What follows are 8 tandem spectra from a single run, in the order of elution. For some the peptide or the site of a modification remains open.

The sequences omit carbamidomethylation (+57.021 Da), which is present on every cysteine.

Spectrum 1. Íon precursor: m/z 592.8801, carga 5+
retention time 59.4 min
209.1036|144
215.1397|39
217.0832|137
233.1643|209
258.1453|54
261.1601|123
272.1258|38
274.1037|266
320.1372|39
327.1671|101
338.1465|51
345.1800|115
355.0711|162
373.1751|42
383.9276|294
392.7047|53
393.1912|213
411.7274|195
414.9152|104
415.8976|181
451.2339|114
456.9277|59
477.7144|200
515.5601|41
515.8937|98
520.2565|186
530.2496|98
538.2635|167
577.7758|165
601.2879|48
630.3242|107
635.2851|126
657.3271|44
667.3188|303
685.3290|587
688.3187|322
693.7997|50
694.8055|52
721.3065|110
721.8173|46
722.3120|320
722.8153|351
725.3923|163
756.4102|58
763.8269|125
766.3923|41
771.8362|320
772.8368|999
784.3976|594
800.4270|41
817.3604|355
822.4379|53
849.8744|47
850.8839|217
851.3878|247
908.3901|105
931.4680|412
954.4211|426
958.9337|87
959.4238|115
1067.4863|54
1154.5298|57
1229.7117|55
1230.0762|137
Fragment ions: 393.1912: y3, 530.2496: y4, 601.2879: y5, 688.3187: y6, 817.3604: y7, 954.4211: y8, 477.7144: y8++, 1154.5298: y10, 577.7758: y10++, 635.2851: y11++, 721.3065: y13++, 771.8362: y14++, 849.8744: y16++, 209.1036: b2, 338.1465: b3, 451.2339: b4, 538.2635: b5, 685.3290: b6, 784.3976: b7, 392.7047: b7++, 931.4680: b8, 320.1372: b3-H2O, 520.2565: b5-H2O, 667.3188: b6-H2O, 766.3923: b7-H2O, 215.1397: LT internal, 217.0832: TD internal, 233.1643: FL-CO internal, 258.1453: GVT internal, 261.1601: FL internal, 272.1258: DGV internal, 274.1037: TDG internal
Likeliest peptide: HAELSFVFLTDGVTGN[+0.9840]DSLHESAHSMR at M+2
Confidence: fairly confident
Chemical formula: C127H192N36O44S; Matched intensity: 56%; Taxon: Homo sapiens; Order taken from the database: H1-A2, L9-D11, G12-V13, G15-N16, S18-L19, S25-R27

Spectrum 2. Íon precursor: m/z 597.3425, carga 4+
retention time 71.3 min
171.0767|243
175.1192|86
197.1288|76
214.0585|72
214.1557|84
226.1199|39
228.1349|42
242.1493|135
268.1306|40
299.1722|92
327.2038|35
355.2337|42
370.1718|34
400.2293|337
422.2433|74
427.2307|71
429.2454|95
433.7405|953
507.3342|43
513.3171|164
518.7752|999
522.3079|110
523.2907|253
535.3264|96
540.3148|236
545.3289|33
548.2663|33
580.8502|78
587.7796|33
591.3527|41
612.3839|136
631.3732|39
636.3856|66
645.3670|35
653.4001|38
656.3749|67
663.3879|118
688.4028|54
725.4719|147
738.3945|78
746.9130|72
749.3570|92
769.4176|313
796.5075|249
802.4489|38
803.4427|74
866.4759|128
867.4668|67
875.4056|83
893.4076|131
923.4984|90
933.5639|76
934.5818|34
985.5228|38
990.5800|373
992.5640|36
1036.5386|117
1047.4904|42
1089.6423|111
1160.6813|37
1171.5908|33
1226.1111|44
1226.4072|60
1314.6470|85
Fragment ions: 175.1192: y1, 400.2293: y4, 513.3171: y5, 612.3839: y6, 725.4719: y7, 796.5075: y8, 933.5639: y9, 990.5800: y10, 1089.6423: y11, 545.3289: y11++, 1160.6813: y12, 580.8502: y12++, 631.3732: y13++, 688.4028: y14++, 802.4489: y16++, 866.4759: y17++, 242.1493: b2, 355.2337: b3, 540.3148: b5, 653.4001: b6, 522.3079: b5-H2O, 523.2907: b5-NH3, 214.1557: a2, 226.1199: PAG internal, 228.1349: AVG internal, 299.1722: INA internal, 427.2307: NALQ internal
Likeliest peptide: QLINALQIN[+0.9840]NTAVGHALVLPAGR at M+2
Confidence: leaning
Next best: QLINALQINN[+0.9840]TAVGHALVLPAGR at M+2 (doubtful)
Taxon: Homo sapiens

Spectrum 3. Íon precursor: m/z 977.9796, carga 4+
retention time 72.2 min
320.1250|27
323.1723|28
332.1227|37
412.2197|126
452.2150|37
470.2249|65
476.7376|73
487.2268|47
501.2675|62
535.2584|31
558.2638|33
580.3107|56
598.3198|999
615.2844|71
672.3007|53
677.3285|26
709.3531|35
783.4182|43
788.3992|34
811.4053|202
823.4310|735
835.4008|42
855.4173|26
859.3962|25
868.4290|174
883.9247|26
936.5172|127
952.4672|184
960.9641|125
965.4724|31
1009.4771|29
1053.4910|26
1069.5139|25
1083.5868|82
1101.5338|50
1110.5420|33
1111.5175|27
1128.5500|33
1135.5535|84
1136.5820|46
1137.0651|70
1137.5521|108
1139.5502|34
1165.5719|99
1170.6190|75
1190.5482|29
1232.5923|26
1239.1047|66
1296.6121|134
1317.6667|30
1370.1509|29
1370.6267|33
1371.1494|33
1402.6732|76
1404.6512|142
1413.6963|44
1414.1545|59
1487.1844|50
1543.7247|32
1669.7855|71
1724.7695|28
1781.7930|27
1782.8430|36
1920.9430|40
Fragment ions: 501.2675: y4, 598.3198: y5, 823.4310: y7, 412.2197: y7++, 936.5172: y8, 1083.5868: y9, 1170.6190: y10, 487.2268: b5, 558.2638: b6, 615.2844: b7, 811.4053: b9, 868.4290: b10, 965.4724: b11, 1135.5535: b13, 1232.5923: b14, 1402.6732: b16, 1669.7855: b19, 835.4008: b19++, 883.9247: b20++, 1920.9430: b22, 960.9641: b22++, 1101.5338: b25++, 1137.0651: b26++, 1165.5719: b27++, 1239.1047: b28++, 1296.6121: b29++, 1370.1509: b30++, 1487.1844: b32++, 1543.7247: b33++, 580.3107: y5-H2O, 709.3531: y6-NH3, 1128.5500: b26-NH3++, 1404.6512: b31-H2O++, 320.1250: GFD internal, 323.1723: PQP internal, 452.2150: PPQE internal, 677.3285: PQPPQE internal
Likeliest peptide: GRTGDAGPVGPP[+15.9949]GPP[+15.9949]GPP[+15.9949]GPPGPPSAGFDFSFLPQPPQEK
Confidence: tentative

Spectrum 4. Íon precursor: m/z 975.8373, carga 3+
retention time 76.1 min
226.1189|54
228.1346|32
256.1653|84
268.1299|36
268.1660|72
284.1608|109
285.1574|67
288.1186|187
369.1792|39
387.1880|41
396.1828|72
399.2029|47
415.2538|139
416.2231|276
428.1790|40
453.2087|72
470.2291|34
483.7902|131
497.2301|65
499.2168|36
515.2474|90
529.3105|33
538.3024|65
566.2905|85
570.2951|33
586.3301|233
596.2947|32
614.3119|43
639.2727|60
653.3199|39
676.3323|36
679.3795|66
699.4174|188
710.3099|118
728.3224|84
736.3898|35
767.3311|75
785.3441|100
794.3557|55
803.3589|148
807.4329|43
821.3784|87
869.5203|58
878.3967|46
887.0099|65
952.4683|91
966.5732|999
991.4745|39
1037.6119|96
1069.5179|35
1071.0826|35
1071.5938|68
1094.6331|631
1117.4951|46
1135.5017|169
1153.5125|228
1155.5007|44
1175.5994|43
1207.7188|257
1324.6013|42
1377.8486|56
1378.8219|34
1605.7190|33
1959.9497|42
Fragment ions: 416.2231: y4, 529.3105: y5, 586.3301: y6, 699.4174: y7, 869.5203: y9, 966.5732: y10, 483.7902: y10++, 1037.6119: y11, 1094.6331: y12, 1207.7188: y13, 887.0099: y19++, 1071.0826: y23++, 428.1790: b5, 499.2168: b6, 728.3224: b9, 785.3441: b10, 1153.5125: b14, 1605.7190: b19, 1959.9497: b23, 399.2029: y4-NH3, 285.1574: y6-NH3++, 639.2727: b8-H2O, 710.3099: b9-H2O, 767.3311: b10-H2O, 1135.5017: b14-H2O, 226.1189: PQ internal, 268.1299: GPP[+15.9949] internal, 268.1660: PGI internal, 369.1792: PP[+15.9949]GT internal, 453.2087: P[+15.9949]GPQG internal, 566.2905: P[+15.9949]GPQGL internal, 1071.5938: y23++ 13C
Likeliest peptide: GPSGEAGTAGPP[+15.9949]GTP[+15.9949]GPQGLLGAPGILGLPGSR
Confidence: leaning

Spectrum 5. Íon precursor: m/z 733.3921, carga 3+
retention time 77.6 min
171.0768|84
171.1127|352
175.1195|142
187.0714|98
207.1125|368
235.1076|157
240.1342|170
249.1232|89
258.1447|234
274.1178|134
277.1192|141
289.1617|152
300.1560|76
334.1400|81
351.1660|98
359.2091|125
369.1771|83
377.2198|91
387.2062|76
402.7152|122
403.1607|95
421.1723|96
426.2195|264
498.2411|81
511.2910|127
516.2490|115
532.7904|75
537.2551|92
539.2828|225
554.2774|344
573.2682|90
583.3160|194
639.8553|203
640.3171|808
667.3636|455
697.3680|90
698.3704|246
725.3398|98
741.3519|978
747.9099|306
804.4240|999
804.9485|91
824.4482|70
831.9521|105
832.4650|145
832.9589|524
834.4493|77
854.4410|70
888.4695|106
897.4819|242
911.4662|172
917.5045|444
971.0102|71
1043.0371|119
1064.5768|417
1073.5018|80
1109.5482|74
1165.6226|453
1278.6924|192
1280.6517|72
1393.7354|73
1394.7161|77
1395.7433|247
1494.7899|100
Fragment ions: 175.1195: y1, 289.1617: y2, 426.2195: y3, 554.2774: y4, 667.3636: y5, 804.4240: y6, 402.7152: y6++, 917.5045: y7, 1064.5768: y8, 532.7904: y8++, 1165.6226: y9, 583.3160: y9++, 1278.6924: y10, 639.8553: y10++, 1393.7354: y11, 697.3680: y11++, 831.9521: y14++, 171.1127: b2, 258.1447: b3, 537.2551: y4-NH3, 240.1342: b3-H2O, 387.2062: b4-H2O, 516.2490: b5-H2O, 573.2682: b6-H2O, 187.0714: EG internal, 207.1125: SF-CO internal, 235.1076: SF internal, 249.1232: TF internal, 277.1192: FE internal, 300.1560: EGL internal, 334.1400: FEG internal, 421.1723: GSFE internal
Likeliest peptide: LGSFEGLVN[+0.9840]LTFIHLQHNR at M+2
Confidence: fairly confident
Chemical formula: C100H154N28O28; Matched intensity: 54%; Taxon: Homo sapiens; Order taken from the database: L1-G2, F4-E5, G6-V8

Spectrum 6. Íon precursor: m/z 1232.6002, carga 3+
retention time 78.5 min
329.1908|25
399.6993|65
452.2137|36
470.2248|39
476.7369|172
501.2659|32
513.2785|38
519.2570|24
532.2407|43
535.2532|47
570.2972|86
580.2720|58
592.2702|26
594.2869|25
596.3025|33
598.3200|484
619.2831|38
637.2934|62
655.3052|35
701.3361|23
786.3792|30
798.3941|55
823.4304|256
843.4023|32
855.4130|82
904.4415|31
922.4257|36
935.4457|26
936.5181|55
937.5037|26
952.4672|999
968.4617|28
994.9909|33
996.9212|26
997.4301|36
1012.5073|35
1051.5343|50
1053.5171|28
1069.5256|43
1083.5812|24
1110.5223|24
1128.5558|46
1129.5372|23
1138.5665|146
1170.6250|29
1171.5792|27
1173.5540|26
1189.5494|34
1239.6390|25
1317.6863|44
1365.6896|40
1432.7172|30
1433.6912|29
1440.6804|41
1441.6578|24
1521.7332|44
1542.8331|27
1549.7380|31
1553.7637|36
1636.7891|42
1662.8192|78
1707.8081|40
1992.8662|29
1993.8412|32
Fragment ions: 501.2659: y4, 598.3200: y5, 823.4304: y7, 936.5181: y8, 1083.5812: y9, 1170.6250: y10, 1317.6863: y11, 1432.7172: y12, 1636.7891: y14, 994.9909: y18++, 1128.5558: y21++, 1549.7380: y31++, 655.3052: b8, 922.4257: b11, 1189.5494: b14, 1440.6804: b17, 1707.8081: b20, 580.2720: b7-H2O, 637.2934: b8-H2O, 452.2137: PPQE internal, 519.2570: PP[+15.9949]GPPG internal, 535.2532: PP[+15.9949]GPP[+15.9949]G internal
Likeliest peptide: TGDAGPVGPP[+15.9949]GPP[+15.9949]GPPGPP[+15.9949]GPPSAGFDFSFLPQPPQEK
Confidence: doubtful
Next best: TGDAGPVGPP[+15.9949]GPPGPP[+15.9949]GPP[+15.9949]GPPSAGFDFSFLPQPPQEK (doubtful)

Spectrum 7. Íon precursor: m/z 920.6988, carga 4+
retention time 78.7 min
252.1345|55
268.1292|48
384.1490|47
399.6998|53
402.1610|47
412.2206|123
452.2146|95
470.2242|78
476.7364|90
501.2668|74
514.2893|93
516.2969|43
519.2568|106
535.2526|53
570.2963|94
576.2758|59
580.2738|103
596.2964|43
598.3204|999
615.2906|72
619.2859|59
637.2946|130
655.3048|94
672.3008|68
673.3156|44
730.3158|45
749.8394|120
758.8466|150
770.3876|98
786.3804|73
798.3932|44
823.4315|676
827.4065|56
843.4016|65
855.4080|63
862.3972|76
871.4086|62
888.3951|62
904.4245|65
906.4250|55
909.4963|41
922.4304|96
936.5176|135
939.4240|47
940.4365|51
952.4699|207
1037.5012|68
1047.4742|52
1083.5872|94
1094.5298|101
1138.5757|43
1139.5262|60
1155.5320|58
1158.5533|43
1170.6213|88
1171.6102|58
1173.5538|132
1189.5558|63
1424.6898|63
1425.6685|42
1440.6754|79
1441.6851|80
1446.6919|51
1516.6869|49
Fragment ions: 501.2668: y4, 598.3204: y5, 823.4315: y7, 412.2206: y7++, 936.5176: y8, 1083.5872: y9, 1170.6213: y10, 402.1610: b5, 655.3048: b8, 922.4304: b11, 1173.5538: b14, 1440.6754: b17, 384.1490: b5-H2O, 580.2738: b7-H2O, 637.2946: b8-H2O, 904.4245: b11-H2O, 252.1345: GPP internal, 268.1292: GPP[+15.9949] internal, 452.2146: PPQE internal, 519.2568: PP[+15.9949]GPPG internal, 1441.6851: b17 13C
Likeliest peptide: TGDAGPVGPP[+15.9949]GPPGPP[+15.9949]GPPGPPSAGFDFSFLPQPPQEK
Confidence: doubtful
Next best: TGDAGPVGPP[+15.9949]GPPGPPGPP[+15.9949]GPPSAGFDFSFLPQPPQEK (doubtful)

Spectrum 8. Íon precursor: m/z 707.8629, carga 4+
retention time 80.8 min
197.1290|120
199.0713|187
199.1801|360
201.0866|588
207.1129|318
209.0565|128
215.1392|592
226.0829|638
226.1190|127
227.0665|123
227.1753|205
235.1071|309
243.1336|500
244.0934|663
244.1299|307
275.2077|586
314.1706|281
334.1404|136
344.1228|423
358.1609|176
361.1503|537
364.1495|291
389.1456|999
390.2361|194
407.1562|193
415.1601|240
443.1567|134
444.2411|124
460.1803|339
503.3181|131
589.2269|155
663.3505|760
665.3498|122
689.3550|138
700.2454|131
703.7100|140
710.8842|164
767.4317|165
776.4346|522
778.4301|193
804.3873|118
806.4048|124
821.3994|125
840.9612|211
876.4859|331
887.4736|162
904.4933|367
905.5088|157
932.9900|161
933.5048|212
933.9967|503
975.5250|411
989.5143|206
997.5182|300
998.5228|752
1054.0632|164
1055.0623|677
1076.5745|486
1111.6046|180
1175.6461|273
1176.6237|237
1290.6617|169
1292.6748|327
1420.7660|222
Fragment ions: 275.2077: y2, 390.2361: y3, 503.3181: y4, 663.3505: y5, 776.4346: y6, 904.4933: y7, 975.5250: y8, 1076.5745: y9, 1175.6461: y10, 1290.6617: y11, 932.9900: y16++, 997.5182: y17++, 665.3498: y17+++, 1054.0632: y18++, 244.0934: b2, 407.1562: b3, 887.4736: y7-NH3, 444.2411: y7-NH3++, 226.0829: b2-H2O, 227.0665: b2-NH3, 389.1456: b3-H2O, 460.1803: b4-H2O, 589.2269: b5-H2O, 199.1801: LL-CO internal, 201.0866: AE internal, 207.1129: YA-CO internal, 215.1392: EL-CO internal, 227.1753: LL internal, 235.1071: YA internal, 243.1336: EL internal, 244.1299: KN[+0.9840] internal, 314.1706: AEL internal, 334.1404: DAF internal, 358.1609: LED internal, 364.1495: YAE internal
Likeliest peptide: ENYAELLEDAFLKN[+0.9840]VTAQICIDKK at M+2
Confidence: fairly confident
Chemical formula: C125H200N30O42S; Matched intensity: 63%; Taxon: Homo sapiens; Order taken from the database: E1-N2, A4-L6, D9-K13

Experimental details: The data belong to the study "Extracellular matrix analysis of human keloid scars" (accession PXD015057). The biological source of the sample is Homo sapiens. Conditions of this sample: material: dermis (de-epithelialized skin); extract: 4 M guanidine hydrochloride (integral ECM fraction). The protease used was trypsin. The mass spectrometer used for acquisition was Q Exactive.